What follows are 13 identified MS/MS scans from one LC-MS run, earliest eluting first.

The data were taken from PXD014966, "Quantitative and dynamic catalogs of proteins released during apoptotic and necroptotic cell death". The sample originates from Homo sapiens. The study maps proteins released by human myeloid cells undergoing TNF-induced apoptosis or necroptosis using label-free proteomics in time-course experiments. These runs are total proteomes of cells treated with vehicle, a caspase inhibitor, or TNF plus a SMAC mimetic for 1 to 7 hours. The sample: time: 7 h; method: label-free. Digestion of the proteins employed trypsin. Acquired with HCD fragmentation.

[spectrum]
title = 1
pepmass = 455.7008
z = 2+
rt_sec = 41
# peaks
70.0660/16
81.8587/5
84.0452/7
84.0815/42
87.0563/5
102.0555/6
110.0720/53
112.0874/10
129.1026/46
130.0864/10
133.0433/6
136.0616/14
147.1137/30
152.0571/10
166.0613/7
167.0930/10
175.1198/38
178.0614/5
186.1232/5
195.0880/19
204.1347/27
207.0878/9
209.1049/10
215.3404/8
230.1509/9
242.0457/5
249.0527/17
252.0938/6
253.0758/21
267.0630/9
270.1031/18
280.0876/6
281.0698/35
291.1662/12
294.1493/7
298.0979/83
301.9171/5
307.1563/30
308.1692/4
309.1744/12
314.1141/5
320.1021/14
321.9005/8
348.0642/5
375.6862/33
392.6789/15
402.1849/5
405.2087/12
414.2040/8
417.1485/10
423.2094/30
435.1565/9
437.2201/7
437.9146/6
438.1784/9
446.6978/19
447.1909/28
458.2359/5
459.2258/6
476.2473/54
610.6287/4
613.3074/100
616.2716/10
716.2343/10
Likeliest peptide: C[Carbamidomethyl]HHATER
Match confidence: almost certain
Peak identities: 84.0452 imm(E-H2O), 102.0555 imm(E), 110.0720 imm(H), 112.0874 imm(R-NH3), 133.0433 a1, 175.1198 y1, 209.1049 internal HA, 270.1031 a2, 280.0876 b2-H2O, 298.0979 b2, 307.1563 y5++, 375.6862 y6++, 405.2087 y3, 417.1485 b3-H2O, 435.1565 b3, 446.6978 precursor-H2O++, 447.1909 precursor-NH3++, 458.2359 y4-H2O, 459.2258 y4-NH3, 476.2473 y4, 613.3074 y5

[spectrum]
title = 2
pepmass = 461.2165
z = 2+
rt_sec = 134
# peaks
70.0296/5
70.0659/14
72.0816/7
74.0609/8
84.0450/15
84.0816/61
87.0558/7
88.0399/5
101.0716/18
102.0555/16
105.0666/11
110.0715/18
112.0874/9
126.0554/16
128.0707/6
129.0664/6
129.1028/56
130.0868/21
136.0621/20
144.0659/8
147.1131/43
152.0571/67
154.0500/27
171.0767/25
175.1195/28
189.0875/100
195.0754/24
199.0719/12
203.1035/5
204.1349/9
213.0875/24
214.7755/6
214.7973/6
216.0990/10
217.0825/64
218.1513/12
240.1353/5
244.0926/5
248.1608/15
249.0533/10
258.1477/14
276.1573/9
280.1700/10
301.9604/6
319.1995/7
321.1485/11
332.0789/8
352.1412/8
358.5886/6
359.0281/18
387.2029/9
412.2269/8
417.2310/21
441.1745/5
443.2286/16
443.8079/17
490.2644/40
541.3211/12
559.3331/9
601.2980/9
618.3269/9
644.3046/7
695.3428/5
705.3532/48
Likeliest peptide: SESQGNATK
Match confidence: almost certain
Peak identities: 74.0609 imm(T), 84.0450 imm(E-H2O), 84.0816 imm(K-NH3), 87.0558 imm(N), 101.0716 imm(Q), 102.0555 imm(E), 129.1028 y1-H2O, 130.0868 y1-NH3, 147.1131 y1, 189.0875 a2, 199.0719 b2-H2O, 217.0825 b2, 248.1608 y2, 319.1995 y3, 490.2644 y5, 601.2980 y6-NH3, 618.3269 y6, 705.3532 y7

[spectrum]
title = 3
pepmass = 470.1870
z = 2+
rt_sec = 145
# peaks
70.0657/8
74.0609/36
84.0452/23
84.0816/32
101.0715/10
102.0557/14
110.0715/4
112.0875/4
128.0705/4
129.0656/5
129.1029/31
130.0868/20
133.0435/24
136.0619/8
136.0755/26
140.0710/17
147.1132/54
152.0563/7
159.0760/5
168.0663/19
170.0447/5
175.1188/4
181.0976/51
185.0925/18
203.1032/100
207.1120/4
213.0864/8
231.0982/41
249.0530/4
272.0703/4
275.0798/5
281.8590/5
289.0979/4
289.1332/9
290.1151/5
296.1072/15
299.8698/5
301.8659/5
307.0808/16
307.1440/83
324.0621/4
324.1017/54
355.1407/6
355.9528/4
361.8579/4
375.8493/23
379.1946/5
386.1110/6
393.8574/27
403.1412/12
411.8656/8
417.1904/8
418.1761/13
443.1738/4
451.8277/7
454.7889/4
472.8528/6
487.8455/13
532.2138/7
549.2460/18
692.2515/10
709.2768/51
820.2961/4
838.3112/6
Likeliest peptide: TEC[Carbamidomethyl]NQC[Carbamidomethyl]K
Match confidence: almost certain
Peak identities: 74.0609 a1, 84.0452 imm(E-H2O), 84.0816 imm(K-NH3), 101.0715 imm(Q), 102.0557 imm(E), 129.1029 y1-H2O, 130.0868 y1-NH3, 133.0435 imm(C(cam)), 147.1132 y1, 203.1032 a2, 213.0864 b2-H2O, 231.0982 b2, 275.0798 internal C[Carbamidomethyl]N, 289.0979 internal QC[Carbamidomethyl], 289.1332 y2-H2O, 290.1151 y2-NH3, 307.1440 y2, 355.1407 y5++, 403.1412 internal C[Carbamidomethyl]NQ, 417.1904 y3-H2O, 418.1761 y3-NH3, 532.2138 y4-NH3, 549.2460 y4, 692.2515 y5-NH3, 709.2768 y5

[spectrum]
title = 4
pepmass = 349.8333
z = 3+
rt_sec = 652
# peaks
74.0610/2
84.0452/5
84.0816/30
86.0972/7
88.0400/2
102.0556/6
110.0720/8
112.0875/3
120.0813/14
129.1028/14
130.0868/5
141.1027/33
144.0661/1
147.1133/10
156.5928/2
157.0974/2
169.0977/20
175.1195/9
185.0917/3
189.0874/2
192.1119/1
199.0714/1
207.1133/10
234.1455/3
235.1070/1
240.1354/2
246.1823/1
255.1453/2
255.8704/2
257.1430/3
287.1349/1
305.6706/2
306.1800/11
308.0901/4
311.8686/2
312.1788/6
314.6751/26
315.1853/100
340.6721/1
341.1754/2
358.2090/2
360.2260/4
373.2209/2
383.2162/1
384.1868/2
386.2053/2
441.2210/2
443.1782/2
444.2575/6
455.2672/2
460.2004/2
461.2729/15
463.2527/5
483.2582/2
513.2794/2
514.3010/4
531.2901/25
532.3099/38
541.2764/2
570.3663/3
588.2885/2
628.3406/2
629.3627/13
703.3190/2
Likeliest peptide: KDTDFEHR
Match confidence: highly likely
Peak identities: 74.0610 imm(T), 84.0452 imm(E-H2O), 84.0816 imm(K-NH3), 88.0400 imm(D), 102.0556 imm(E), 110.0720 imm(H), 112.0875 imm(R-NH3), 120.0813 imm(F), 156.5928 y2++, 175.1195 y1, 312.1788 y2, 441.2210 y3, 443.1782 b4-NH3, 460.2004 b4, 588.2885 y4, 703.3190 y5

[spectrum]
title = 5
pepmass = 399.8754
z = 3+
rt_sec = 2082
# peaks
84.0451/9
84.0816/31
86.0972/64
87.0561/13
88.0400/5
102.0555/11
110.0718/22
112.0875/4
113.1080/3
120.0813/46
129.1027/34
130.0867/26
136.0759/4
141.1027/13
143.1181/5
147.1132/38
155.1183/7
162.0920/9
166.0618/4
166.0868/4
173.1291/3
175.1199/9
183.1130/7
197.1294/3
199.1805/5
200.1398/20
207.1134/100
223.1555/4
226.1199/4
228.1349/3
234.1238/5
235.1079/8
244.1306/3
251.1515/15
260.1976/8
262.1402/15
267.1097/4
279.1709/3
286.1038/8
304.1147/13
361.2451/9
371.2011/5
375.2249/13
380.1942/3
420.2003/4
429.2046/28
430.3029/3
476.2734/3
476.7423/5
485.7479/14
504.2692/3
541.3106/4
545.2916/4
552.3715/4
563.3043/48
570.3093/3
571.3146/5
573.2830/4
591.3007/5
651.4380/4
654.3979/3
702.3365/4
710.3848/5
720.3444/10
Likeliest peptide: NILHESEIDK
Match confidence: almost certain
Peak identities: 84.0451 imm(E-H2O), 84.0816 imm(K-NH3), 86.0972 imm(L/I), 87.0561 a1, 88.0400 imm(D), 102.0555 imm(E), 110.0718 imm(H), 129.1027 y1-H2O, 130.0867 y1-NH3, 147.1132 y1, 200.1398 a2, 228.1349 b2, 244.1306 y2-H2O, 262.1402 y2, 375.2249 y3, 380.1942 internal LHE, 420.2003 y7-H2O++, 429.2046 y7++, 476.7423 y8-H2O++, 485.7479 y8++, 504.2692 y4, 591.3007 y5, 702.3365 y6-H2O, 720.3444 y6

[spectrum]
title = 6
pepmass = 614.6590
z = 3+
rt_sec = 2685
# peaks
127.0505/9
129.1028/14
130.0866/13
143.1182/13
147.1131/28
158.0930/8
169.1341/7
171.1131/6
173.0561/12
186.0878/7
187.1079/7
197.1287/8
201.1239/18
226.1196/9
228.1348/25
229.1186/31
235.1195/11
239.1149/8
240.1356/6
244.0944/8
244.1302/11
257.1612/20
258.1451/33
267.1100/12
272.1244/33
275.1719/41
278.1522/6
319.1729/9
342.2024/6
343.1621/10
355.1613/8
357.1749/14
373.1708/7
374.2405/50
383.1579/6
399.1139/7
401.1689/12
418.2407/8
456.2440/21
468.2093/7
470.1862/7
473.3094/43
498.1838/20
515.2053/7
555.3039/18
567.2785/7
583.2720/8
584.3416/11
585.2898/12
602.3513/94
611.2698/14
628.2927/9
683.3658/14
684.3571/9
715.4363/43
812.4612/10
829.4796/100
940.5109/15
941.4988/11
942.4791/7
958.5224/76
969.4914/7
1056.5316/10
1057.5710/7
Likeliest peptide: IPHEPVINSSNVHVGSR
Match confidence: highly likely
Peak identities: 158.0930 y1-NH3, 278.1522 y5++, 319.1729 y3, 418.2407 y4, 555.3039 y5, 683.3658 y13++, 942.4791 y9, 1056.5316 y10
Probable second peptide in the scan: GDVENIEVVQK/2 at m/z 615.32, with 147.1131 y1, 173.0561 b2, 272.1244 b3, 275.1719 y2, 374.2405 y3, 401.1689 b4, 473.3094 y4, 602.3513 y5, 628.2927 b6, 715.4363 y6, 829.4796 y7, 958.5224 y8

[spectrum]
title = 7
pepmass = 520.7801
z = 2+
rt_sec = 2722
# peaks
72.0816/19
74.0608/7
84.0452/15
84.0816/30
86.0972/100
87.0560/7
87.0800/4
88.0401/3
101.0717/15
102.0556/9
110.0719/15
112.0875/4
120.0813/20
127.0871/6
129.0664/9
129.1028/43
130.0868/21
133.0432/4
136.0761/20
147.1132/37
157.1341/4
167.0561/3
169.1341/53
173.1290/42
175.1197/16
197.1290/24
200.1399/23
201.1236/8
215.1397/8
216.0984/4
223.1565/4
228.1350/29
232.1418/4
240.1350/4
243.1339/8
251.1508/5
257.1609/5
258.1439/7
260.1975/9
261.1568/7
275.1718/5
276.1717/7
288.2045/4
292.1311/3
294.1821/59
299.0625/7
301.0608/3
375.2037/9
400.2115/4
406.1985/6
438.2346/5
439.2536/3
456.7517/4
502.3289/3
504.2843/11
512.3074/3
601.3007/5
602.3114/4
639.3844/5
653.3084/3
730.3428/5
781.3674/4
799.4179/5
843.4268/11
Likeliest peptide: GALC[Carbamidomethyl]HLELK
Match confidence: highly likely
Peak identities: 84.0452 imm(E-H2O), 84.0816 imm(K-NH3), 86.0972 imm(L/I), 101.0717 a2, 102.0556 imm(E), 110.0719 imm(H), 129.0664 b2, 129.1028 y1-H2O, 130.0868 y1-NH3, 133.0432 imm(C(cam)), 147.1132 y1, 260.1975 y2, 400.2115 y6++, 456.7517 y7++, 502.3289 y4, 639.3844 y5, 781.3674 b7, 799.4179 y6
Probable second peptide in the scan: PVLEYYQK/2 at m/z 520.28, with 197.1290 b2, 275.1718 y2, 438.2346 y3, 439.2536 b4, 601.3007 y4, 730.3428 y5, 843.4268 y6

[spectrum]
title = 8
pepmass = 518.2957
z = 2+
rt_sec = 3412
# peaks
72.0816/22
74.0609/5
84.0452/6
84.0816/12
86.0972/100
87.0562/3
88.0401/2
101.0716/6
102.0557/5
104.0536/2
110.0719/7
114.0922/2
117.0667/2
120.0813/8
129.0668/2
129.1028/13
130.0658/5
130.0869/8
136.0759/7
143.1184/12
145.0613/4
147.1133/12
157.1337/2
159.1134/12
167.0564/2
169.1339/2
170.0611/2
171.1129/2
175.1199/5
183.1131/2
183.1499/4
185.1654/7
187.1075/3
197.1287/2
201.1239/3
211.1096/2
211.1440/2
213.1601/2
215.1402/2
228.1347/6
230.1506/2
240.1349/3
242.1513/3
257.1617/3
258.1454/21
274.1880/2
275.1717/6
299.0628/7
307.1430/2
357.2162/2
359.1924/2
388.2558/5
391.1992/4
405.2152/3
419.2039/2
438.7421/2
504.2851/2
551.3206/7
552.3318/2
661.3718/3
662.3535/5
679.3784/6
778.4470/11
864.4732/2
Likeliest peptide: SGIVQYLQK
Match confidence: almost certain
Peak identities: 72.0816 imm(V), 84.0452 imm(Q-NH3), 84.0816 imm(K-NH3), 86.0972 imm(L/I), 101.0716 imm(Q), 117.0667 a2, 129.1028 y1-H2O, 130.0869 y1-NH3, 136.0759 imm(Y), 143.1184 internal GI-CO, 145.0613 b2, 147.1133 y1, 171.1129 internal GI, 185.1654 internal IV-CO, 213.1601 internal IV, 228.1347 internal VQ, 230.1506 a3, 240.1349 b3-H2O, 242.1513 internal LQ, 257.1617 y2-H2O, 258.1454 b3, 275.1717 y2, 357.2162 b4, 388.2558 y3, 391.1992 internal VQY, 405.2152 internal QYL, 504.2851 internal IVQY, 551.3206 y4, 662.3535 y5-NH3, 679.3784 y5, 778.4470 y6

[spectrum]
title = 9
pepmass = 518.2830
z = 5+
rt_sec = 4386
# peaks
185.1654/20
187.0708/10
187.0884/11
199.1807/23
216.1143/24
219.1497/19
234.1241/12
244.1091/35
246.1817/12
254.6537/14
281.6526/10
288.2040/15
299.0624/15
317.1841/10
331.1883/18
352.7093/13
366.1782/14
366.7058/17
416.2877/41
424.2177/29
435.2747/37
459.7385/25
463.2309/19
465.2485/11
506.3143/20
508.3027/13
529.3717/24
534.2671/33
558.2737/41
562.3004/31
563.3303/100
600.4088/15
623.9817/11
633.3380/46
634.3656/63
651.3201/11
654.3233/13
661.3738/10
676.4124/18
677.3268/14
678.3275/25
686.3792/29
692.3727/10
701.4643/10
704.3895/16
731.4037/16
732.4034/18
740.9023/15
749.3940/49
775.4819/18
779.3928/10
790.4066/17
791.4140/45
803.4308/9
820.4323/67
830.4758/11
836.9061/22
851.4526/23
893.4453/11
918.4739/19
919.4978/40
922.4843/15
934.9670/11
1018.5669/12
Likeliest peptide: ILQHSHGIEEERQDLTTALGLVK
Match confidence: highly likely
Peak identities: 199.1807 a2, 246.1817 y2, 281.6526 b5-NH3++, 416.2877 y4, 529.3717 y5, 558.2737 b14+++, 562.3004 b5-NH3, 600.4088 y6, 779.3928 b13++, 836.9061 b14++, 851.4526 y15++, 893.4453 b15++, 934.9670 b16-H2O++
Probable second peptide in the scan: APVEHVVADAGAFLR/3 at m/z 517.95, with 288.2040 y2, 435.2747 y3, 534.2671 b5, 563.3303 y5, 633.3380 b6, 634.3656 y6, 732.4034 b7, 749.3940 y7, 820.4323 y8, 918.4739 b9, 919.4978 y9, 1018.5669 y10

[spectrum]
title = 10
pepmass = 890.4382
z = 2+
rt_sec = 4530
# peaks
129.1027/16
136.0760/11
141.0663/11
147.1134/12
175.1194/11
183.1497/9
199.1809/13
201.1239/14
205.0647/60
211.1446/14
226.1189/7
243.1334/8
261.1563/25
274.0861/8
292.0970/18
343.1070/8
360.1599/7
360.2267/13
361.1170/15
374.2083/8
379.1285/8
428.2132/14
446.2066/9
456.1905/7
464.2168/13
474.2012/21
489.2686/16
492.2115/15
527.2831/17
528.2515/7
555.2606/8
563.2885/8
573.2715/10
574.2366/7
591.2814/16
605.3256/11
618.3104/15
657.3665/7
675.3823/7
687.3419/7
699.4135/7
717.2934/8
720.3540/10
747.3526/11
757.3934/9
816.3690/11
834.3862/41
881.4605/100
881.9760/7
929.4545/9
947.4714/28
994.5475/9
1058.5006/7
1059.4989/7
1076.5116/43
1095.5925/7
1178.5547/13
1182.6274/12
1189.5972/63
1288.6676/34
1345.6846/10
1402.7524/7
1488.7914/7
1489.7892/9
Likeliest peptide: M[Oxidation]GSSLVIEISEEEVNK
Match confidence: almost certain
Peak identities: 129.1027 y1-H2O, 141.0663 b2-CH4SO, 147.1134 y1, 201.1239 internal SL, 205.0647 b2, 243.1334 internal IE, 261.1563 y2, 274.0861 b3-H2O, 292.0970 b3, 360.2267 y3, 361.1170 b4-H2O, 379.1285 b4, 428.2132 b5-CH4SO, 464.2168 a5, 474.2012 b5-H2O, 489.2686 y4, 492.2115 b5, 527.2831 b6-CH4SO, 563.2885 a6, 573.2715 b6-H2O, 591.2814 b6, 618.3104 y5, 747.3526 y6, 816.3690 y7-H2O, 834.3862 y7, 929.4545 y8-H2O, 947.4714 y8, 1058.5006 y9-H2O, 1059.4989 y9-H2O isotope, 1076.5116 y9, 1189.5972 y10, 1288.6676 y11, 1488.7914 y13, 1489.7892 y13 isotope

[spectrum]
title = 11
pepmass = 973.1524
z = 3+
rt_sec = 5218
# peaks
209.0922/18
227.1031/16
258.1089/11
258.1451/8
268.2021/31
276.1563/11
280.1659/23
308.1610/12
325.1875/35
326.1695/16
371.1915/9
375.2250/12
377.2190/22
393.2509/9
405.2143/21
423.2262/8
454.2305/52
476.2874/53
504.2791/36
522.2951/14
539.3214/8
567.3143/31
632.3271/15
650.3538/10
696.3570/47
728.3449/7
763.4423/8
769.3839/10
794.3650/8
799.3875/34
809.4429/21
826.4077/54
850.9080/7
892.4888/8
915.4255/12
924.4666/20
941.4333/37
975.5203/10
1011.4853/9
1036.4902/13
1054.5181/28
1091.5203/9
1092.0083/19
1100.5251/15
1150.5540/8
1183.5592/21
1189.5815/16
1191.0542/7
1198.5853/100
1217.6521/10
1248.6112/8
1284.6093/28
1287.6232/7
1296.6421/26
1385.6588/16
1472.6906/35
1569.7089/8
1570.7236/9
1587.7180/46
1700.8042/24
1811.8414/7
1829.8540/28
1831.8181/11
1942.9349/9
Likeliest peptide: EPVPVPVQEIEIDSTTELDGHQEVEK
Match confidence: almost certain
Peak identities: 209.0922 b2-H2O, 227.1031 b2, 258.1089 internal QE, 258.1451 y2-H2O, 276.1563 y2, 308.1610 b3-H2O, 325.1875 internal PVQ, 326.1695 b3, 371.1915 internal QEI, 375.2250 y3, 393.2509 internal PVPV, 405.2143 b4-H2O, 423.2262 b4, 454.2305 internal PVQE, 504.2791 b5-H2O, 522.2951 b5, 567.3143 internal PVQEI, 632.3271 y5, 650.3538 internal PVPVQE, 696.3570 internal PVQEIE, 728.3449 y13-NH3++, 769.3839 y6, 794.3650 y14++, 826.4077 y7, 850.9080 y15++, 915.4255 y16++, 941.4333 y8, 975.5203 b9, 1036.4902 y18++, 1054.5181 y9, 1091.5203 y19-H2O++, 1092.0083 y19-NH3++, 1100.5251 y19++, 1183.5592 y10, 1189.5815 y21-H2O++, 1198.5853 y21++, 1217.6521 b11, 1284.6093 y11, 1287.6232 y23-H2O++, 1296.6421 y23++, 1385.6588 y12, 1472.6906 y13, 1569.7089 y14-H2O, 1570.7236 y14-H2O isotope, 1587.7180 y14, 1700.8042 y15, 1811.8414 y16-H2O, 1829.8540 y16, 1942.9349 y17

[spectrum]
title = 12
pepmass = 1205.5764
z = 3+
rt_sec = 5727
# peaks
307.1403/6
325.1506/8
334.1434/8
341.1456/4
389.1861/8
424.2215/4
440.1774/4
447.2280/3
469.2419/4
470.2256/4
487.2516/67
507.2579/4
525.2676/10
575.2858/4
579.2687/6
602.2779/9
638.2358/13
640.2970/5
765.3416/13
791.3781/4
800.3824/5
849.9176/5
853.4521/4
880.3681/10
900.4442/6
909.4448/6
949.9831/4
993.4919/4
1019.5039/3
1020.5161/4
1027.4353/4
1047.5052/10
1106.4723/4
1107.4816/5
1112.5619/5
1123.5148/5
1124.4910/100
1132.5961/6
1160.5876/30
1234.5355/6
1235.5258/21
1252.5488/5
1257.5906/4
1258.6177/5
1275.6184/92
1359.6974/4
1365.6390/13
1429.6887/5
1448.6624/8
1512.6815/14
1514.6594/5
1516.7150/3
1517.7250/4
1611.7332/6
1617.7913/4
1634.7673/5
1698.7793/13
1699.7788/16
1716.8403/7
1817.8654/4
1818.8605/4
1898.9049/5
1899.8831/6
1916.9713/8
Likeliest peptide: YC[Carbamidomethyl]VRPNSGIIDPGSTVTVSVM[Oxidation]LQPFDYDPNEK
Match confidence: almost certain
Peak identities: 334.1434 internal SVM[Oxidation], 341.1456 internal PNE, 389.1861 internal M[Oxidation]LQ, 447.2280 internal SVM[Oxidation]L, 469.2419 y4-H2O, 470.2256 y4-NH3, 487.2516 y4, 579.2687 b4, 602.2779 y5, 765.3416 y6, 800.3824 b15-H2O++, 849.9176 b16-H2O++, 880.3681 y7, 900.4442 b17-H2O++, 909.4448 b17++, 949.9831 b18-H2O++, 993.4919 b19-H2O++, 1019.5039 a9, 1020.5161 a9 isotope, 1027.4353 y8, 1047.5052 b9, 1106.4723 y9-H2O, 1107.4816 y9-H2O isotope, 1124.4910 y9, 1132.5961 a10, 1160.5876 b10, 1234.5355 y10-H2O, 1235.5258 y10-NH3, 1252.5488 y10, 1257.5906 b11-H2O, 1275.6184 b11, 1365.6390 y11, 1429.6887 b13, 1448.6624 y12-CH4SO, 1512.6815 y12, 1516.7150 b14, 1517.7250 b14 isotope, 1611.7332 y13, 1634.7673 y14-CH4SO, 1698.7793 y14, 1699.7788 y14 isotope, 1716.8403 b16, 1817.8654 b17, 1818.8605 b17 isotope, 1898.9049 y16, 1916.9713 b18

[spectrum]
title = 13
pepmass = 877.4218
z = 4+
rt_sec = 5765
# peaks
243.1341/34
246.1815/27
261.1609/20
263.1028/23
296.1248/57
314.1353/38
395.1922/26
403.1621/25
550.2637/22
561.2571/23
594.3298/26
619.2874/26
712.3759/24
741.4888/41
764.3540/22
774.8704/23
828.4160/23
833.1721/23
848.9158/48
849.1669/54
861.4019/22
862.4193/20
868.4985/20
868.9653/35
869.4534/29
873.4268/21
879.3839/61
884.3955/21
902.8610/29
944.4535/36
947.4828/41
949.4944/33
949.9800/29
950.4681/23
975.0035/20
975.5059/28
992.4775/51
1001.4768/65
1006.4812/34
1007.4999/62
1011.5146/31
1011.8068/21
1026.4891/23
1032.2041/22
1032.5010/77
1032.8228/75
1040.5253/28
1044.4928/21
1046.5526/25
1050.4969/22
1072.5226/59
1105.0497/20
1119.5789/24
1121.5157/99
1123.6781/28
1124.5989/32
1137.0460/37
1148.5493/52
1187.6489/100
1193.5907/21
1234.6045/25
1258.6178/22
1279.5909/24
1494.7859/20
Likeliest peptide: DPTVHDDVLELEMDELNRHEC[Carbamidomethyl]M[Oxidation]APLTALVK
Match confidence: highly likely
Peak identities: 246.1815 y2, 296.1248 b3-H2O, 314.1353 b3, 395.1922 b4-H2O, 550.2637 b5, 561.2571 b10++, 741.4888 y7, 828.4160 y14++, 879.3839 b8, 949.4944 y16++, 992.4775 b9, 1040.5253 y18-CH4SO++, 1072.5226 y18++, 1105.0497 y19-CH4SO++, 1119.5789 y10, 1121.5157 b10, 1137.0460 y19++, 1193.5907 y20++, 1234.6045 b11